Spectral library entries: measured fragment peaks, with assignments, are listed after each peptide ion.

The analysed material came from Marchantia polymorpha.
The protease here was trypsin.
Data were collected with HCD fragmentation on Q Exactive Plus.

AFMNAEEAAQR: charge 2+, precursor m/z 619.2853
1030.411 8; 1019.456 62 = y9; 1002.428 14 = y9-NH3; 942.423 4; 899.383 6; 890.437 11
888.414 100 = y8; 871.386 13 = y8-NH3; 870.407 4 = y8-H2O; 791.373 6; 774.372 70 = y7; 703.335 76 = y6
685.325 6 = y6-H2O; 610.283 9 = precursor-H2O++; 609.781 7; 601.271 5; 600.777 8; 574.293 51 = y5
543.257 5; 535.234 11 = b5; 518.205 6 = b5-NH3; 510.232 7 = y9++; 490.210 4; 464.196 5 = b4
447.167 6 = b4-NH3; 445.252 31 = y4; 429.141 5; 419.172 8; 401.148 4; 374.213 18 = y3
350.153 10 = b3; 348.211 8; 347.209 4; 317.126 8 = internal-MNA; 312.097 6; 305.128 5
303.176 8 = y2; 262.118 6; 257.125 5; 251.121 11; 246.156 15; 246.090 24 = internal-MN
244.165 47; 233.164 4; 226.155 5; 219.112 83 = b2; 218.096 6 = internal-MN-CO; 203.117 4
201.086 4 = internal-AE; 201.069 4; 191.135 4; 191.117 99 = a2; 186.087 8 = internal-NA; 175.119 26 = y1
158.092 7 = y1-NH3; 147.112 6; 143.118 4; 141.066 4; 136.076 6; 129.102 16
120.081 74 = Imm-F; 113.273 4; 104.053 48 = Imm-M; 101.071 5 = Imm-Q
Assignment confidence: secure

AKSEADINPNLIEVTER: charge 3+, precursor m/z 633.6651
1153.585 12 = b11; 1070.585 19 = y9; 1053.546 7 = y9-NH3; 1040.504 26 = b10; 1039.523 18; 984.496 7
982.500 7; 973.526 14 = y8; 897.462 6; 883.441 14; 882.435 10; 859.486 38 = y7
853.433 9; 829.402 48 = b8; 812.375 10 = b8-NH3; 746.402 100 = y6; 725.363 10; 715.360 20 = b7
662.331 6; 615.306 14 = y5-H2O; 602.276 23 = b6; 584.265 7 = b6-H2O; 577.296 10 = b11++; 571.726 12
558.730 8; 549.713 33; 540.708 9; 535.792 22 = y9++; 520.753 11 = b10++; 516.223 7
504.277 47 = y4; 498.239 8; 487.252 9 = b5; 405.209 18 = y3; 403.144 9 = internal-SEAD; 393.248 18
325.186 23 = internal-INP; 304.160 6 = y2; 284.195 9; 280.165 12; 249.159 11; 244.165 9
243.134 7 = internal-IE; 228.133 7 = internal-IN; 227.174 9 = internal-LI; 217.081 7 = internal-SE; 215.138 8 = internal-IE-CO; 212.102 57 = internal-NP
201.122 10 = internal-VT; 200.139 17 = b2; 199.180 21 = internal-LI-CO; 185.164 7; 184.108 12 = internal-NP-CO; 183.112 6 = b2-NH3
175.119 30 = y1; 171.112 14; 167.081 10; 147.113 11; 143.118 10; 141.102 6
136.075 20; 129.102 48; 120.081 23; 115.086 6
Assignment confidence: secure

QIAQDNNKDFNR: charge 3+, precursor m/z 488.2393
1022.463 22 = y8; 1005.430 11 = y8-NH3; 907.432 9 = y7; 793.392 11 = y6; 730.347 56; 679.350 20 = y5
652.302 11 = b6-H2O; 643.314 9; 611.283 100 = y10++; 602.771 25 = y10-NH3++; 593.765 27; 585.251 10
575.763 25 = y9++; 567.252 58 = y9-NH3++; 566.760 27 = y9-H2O++; 558.737 15; 558.244 10; 551.257 71 = y4
538.263 16 = b5-H2O; 514.272 21; 511.735 50 = y8++; 503.222 14 = y8-NH3++; 494.708 7; 482.235 66 = precursor-H2O+++
479.233 10; 476.562 25; 470.275 39; 454.221 20 = y7++; 445.709 14 = y7-NH3++; 436.229 52 = y3
423.234 10 = b4-H2O; 396.508 7; 388.686 7 = y6-NH3++; 359.239 13; 323.133 7; 296.160 9 = b3-NH3
295.177 14 = b3-H2O; 289.160 11 = y2; 285.200 7; 245.131 14; 244.165 13; 242.149 11 = b2
229.129 20; 226.118 11; 225.123 10 = b2-NH3; 224.139 16 = b2-H2O; 217.136 54; 214.154 48 = a2
200.103 23 = internal-AQ; 197.128 95; 196.144 47; 183.076 12; 175.119 56 = y1; 172.115 13
171.112 11; 169.133 9; 158.092 10 = y1-NH3; 147.112 14; 143.117 9; 136.076 9
129.102 39; 129.065 24; 104.053 16; 101.071 17 = a1
Assignment confidence: secure

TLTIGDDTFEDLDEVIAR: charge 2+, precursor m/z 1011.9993
1809.819 7; 1808.840 7 = y16; 1708.790 5; 1707.814 18 = y15; 1594.719 100 = y14; 1576.678 8
1537.684 18 = y13; 1434.186 4; 1422.665 22 = y12; 1308.620 5; 1307.637 25 = y11; 1292.698 6
1217.590 4; 1207.578 8; 1206.599 37 = y10; 1193.609 6; 1059.525 37 = y9; 1041.499 5
1002.976 10 = precursor-H2O++; 994.472 5; 930.489 24 = y8; 904.930 6 = y16++; 895.909 4 = y16-H2O++; 854.403 10 = y15++
845.397 4 = y15-H2O++; 815.460 16 = y7; 799.382 3 = b8-H2O; 788.855 4 = y14-H2O++; 753.494 5; 749.299 3
702.374 11 = y6; 694.305 3; 683.213 4; 666.451 6; 594.285 3; 587.350 14 = y5
585.249 4; 502.214 7; 484.197 3; 458.305 12 = y4; 411.259 17 = b4-H2O; 401.276 3
389.128 4 = internal-GDDT; 387.184 5 = internal-TIGD; 383.263 7; 359.240 18 = y3; 316.186 41 = b3; 298.175 46 = b3-H2O
286.139 3 = internal-IGD; 272.160 9 = internal-TIG; 246.155 17 = y2; 245.126 4; 226.118 3; 215.138 45 = b2
201.123 3; 197.127 6 = b2-H2O; 187.144 58 = a2; 177.193 6; 175.118 11 = y1; 147.112 3
136.076 12; 129.102 5; 120.081 7 = Imm-F; 101.071 4
Assignment confidence: secure